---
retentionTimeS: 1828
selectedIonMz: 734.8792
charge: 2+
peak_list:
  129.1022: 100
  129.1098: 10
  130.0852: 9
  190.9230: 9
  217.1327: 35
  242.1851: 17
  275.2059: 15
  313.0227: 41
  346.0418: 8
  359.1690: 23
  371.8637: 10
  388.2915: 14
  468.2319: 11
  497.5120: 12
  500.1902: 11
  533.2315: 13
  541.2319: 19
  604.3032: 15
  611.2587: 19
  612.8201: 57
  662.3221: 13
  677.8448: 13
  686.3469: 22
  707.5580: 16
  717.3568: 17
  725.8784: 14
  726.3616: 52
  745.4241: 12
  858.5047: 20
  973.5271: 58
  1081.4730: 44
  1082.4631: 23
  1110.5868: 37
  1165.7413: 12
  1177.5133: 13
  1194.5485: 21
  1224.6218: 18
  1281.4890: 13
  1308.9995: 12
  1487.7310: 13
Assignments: y2+ +KK = 275.2059 | y3+ +L = 388.2915 | y6+ +NNE = 745.4241 | y7+ +I = 858.5047 | y8+ +D = 973.5271 | y9+ +H = 1110.5868 | y10+ +N = 1224.6218 | y10++ = 612.8201 | y11++ +F = 686.3469 | b3+ +PFN = 359.1690 | b5+ +HD = 611.2587 | b9+ = 1081.4730 | b9++ = 541.2319 | b10+ +L = 1194.5485 | y1-H2O+ = 129.1022 | y1-NH3+ = 130.0852 | y10-NH3++ = 604.3032 | y11-NH3++ = 677.8448 | b10-NH3+ = 1177.5133 | a2+ = 217.1327 | prec-H2O++ = 725.8784 | prec-NH3++ = 726.3616 | int. LK = 242.1851
Proposed sequence: PFNHDINNELKK (confidence 99%)
Mods: none | Elemental formula: C65H101N19O20 | Monoisotopic mass: 1467.7470 Da | Bond coverage: 8 of 11 | Protein: Inactive peptidyl-prolyl cis-trans isomerase FKBP6 (FKBP6, O75344) | Measured neutral mass: 1467.744 Da | Order taken from the database: N7-E9

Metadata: The sample analysed here came from Homo sapiens. Ion dissociation was performed by HCD.